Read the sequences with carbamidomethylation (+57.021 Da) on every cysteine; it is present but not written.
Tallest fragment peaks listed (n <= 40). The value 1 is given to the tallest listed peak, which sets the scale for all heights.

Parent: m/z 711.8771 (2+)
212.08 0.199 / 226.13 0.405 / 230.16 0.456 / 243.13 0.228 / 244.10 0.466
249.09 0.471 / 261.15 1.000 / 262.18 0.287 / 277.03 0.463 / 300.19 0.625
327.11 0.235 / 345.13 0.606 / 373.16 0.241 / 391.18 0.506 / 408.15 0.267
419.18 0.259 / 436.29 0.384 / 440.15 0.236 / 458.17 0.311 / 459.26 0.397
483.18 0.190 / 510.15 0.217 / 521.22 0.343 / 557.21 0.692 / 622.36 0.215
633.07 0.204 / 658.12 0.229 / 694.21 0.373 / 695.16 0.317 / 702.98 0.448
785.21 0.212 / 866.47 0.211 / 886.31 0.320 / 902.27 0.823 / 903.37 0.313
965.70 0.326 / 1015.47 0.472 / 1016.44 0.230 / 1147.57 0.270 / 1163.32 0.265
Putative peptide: SATK[+70.0419]VTEDLFNK (probable, 90%)
Mods: butyrylation on K4
Elemental formula: C63H103N15O22
Monoisotopic mass: 1421.7402 Da
Precursor mass error: -0.4 ppm
Matched intensity: 44%
Cleavages seen: 6 of 11
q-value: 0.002
Measured neutral mass: 1421.740 Da
Residues the ladder does not order: S1-A2, T3-K4, T6-D8, N11-K12
Fragment ions:
243.13 → y2-H2O
244.10 → y2-NH3
261.15 → y2
408.15 → y3
440.15 → b4-H2O
458.17 → b4
483.18 → y8^2+
521.22 → y4
557.21 → b5
633.07 → y10^2+
702.98 → precursor-H2O^2+
866.47 → y7
902.27 → b8
903.37 → b8 13C
1015.47 → b9
1016.44 → b9 13C

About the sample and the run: The specimen is from Bacillus subtilis subsp. subtilis NCIB 3610 = ATCC 6051 = DSM 10. Experimental condition: strain: NCIB 3610; material: pellicle biofilm cells; time: 28 h. Proteins were cut into peptides with trypsin. MS2 fragmentation method: HCD. MS2 resolution: low (0.5 m/z tolerance).